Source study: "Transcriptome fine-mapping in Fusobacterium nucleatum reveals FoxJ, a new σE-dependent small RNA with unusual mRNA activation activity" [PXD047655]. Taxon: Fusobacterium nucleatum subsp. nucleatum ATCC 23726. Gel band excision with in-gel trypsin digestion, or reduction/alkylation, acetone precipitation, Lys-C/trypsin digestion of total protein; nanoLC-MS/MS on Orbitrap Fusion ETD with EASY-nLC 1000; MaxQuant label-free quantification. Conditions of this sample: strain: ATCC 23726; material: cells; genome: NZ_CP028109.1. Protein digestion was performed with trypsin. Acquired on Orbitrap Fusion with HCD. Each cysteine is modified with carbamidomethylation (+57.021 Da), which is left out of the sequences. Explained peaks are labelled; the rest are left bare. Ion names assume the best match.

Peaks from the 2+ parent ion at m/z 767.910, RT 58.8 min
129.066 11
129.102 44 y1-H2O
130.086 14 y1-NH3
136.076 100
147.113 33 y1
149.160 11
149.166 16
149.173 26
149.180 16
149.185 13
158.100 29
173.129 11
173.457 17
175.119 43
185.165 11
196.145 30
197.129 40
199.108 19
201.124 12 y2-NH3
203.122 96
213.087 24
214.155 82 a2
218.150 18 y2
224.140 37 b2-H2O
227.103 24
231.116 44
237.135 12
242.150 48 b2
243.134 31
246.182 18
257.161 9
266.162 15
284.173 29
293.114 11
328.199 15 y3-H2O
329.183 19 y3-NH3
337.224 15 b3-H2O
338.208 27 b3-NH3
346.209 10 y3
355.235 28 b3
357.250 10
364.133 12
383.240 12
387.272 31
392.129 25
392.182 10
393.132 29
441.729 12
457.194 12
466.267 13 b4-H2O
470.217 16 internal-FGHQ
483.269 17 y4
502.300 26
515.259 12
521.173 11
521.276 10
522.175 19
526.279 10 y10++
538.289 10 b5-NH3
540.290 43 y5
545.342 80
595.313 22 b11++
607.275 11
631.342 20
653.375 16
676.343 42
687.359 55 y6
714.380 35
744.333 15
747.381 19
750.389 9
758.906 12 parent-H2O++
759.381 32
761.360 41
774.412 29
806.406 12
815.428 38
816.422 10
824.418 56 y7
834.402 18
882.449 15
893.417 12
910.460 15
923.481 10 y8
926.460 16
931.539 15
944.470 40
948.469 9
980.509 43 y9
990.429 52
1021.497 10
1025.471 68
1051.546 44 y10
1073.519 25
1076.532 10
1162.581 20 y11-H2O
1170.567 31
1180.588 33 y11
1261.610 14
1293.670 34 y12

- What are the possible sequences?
  QLLEAGVHFGHQAK, confident, 99%

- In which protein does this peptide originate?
  Small ribosomal subunit protein uS2 (rpsB, Q8RIH7), residues 8 to 21.

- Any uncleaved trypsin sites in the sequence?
  There are none.

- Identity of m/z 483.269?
  The annotation at m/z 483.269 is y4, which stands for the last 4 residues (HQAK), charge 1+.